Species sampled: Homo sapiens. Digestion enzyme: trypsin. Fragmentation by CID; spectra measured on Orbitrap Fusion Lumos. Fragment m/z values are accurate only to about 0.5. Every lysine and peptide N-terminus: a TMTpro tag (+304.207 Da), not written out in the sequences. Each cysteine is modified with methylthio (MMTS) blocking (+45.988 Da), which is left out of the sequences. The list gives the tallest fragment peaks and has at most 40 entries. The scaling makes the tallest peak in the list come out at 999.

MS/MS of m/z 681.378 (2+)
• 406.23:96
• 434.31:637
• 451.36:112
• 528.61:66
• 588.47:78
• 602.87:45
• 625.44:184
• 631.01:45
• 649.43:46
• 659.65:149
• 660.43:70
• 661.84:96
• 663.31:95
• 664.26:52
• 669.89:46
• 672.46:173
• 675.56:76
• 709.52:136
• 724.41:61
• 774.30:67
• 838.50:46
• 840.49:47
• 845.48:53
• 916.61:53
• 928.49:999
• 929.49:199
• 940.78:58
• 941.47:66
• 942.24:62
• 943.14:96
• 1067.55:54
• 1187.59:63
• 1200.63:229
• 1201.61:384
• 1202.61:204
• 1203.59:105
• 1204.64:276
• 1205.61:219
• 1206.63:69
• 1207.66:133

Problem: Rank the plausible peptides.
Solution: EPGWAATGLR
Certainty: 99%

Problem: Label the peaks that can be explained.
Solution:
406.23,a1
434.31,b1
672.46,parent-H2O^2+
845.48,b5
916.61,b6
928.49,y9
929.49,y9 iso1
1187.59,b9

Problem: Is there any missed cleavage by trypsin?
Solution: No, none.

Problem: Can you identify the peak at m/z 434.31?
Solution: That's b1 at m/z 434.31, in other words the first residue (E), charge 1+.

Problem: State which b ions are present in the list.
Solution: b1, b5, b6 and b9.